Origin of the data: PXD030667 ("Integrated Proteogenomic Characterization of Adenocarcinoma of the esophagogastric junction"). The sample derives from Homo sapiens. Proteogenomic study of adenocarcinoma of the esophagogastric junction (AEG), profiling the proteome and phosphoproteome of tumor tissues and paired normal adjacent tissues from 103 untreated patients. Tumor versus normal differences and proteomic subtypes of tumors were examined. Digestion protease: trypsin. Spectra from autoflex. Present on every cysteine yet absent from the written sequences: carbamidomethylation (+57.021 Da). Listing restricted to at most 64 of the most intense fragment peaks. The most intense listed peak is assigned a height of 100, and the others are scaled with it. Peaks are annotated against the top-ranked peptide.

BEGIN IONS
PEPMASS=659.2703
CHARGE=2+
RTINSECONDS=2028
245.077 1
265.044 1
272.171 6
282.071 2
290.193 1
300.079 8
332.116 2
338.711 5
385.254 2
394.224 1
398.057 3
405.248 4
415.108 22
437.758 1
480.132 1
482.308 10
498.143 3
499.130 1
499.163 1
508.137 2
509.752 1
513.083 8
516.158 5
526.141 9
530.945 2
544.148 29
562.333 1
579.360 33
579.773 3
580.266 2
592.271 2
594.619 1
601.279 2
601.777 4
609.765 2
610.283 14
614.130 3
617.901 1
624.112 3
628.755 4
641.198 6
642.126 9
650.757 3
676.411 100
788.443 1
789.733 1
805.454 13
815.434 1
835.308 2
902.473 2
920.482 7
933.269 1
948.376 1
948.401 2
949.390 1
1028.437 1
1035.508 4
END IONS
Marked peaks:
- 245.077: internal DE
- 272.171: y_2
- 300.079: b_3-98
- 338.711: y_6^2
- 385.254: y_3
- 394.224: y_7-18^2
- 398.057: b_3
- 405.248: internal PPPL
- 415.108: b_4-98
- 482.308: y_4
- 513.083: b_4
- 544.148: b_5-98
- 562.333: y_5-17
- 579.360: y_5
- 610.283: parent-98^2
- 614.130: a_5
- 624.112: b_5-18
- 641.198: b_6-98
- 642.126: b_5
- 650.757: parent-17^2
- 676.411: y_6
- 805.454: y_7
- 835.308: b_8-98
- 902.473: y_8-18
- 920.482: y_8
- 948.401: b_9-98
- 1035.508: y_9
Leading candidate: S[+79.9663]DDDEPPPLPR
Posterior probability: 0.99
Alternative assignments: none in contention
Theoretical neutral mass: 1316.5286 Da
Precursor mass error: -1.9 ppm
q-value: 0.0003
Observed mass: 1316.526 Da
Peptide ends: one end was not made by the enzyme
Residues whose order the peaks leave open: S1-D2, P10-R11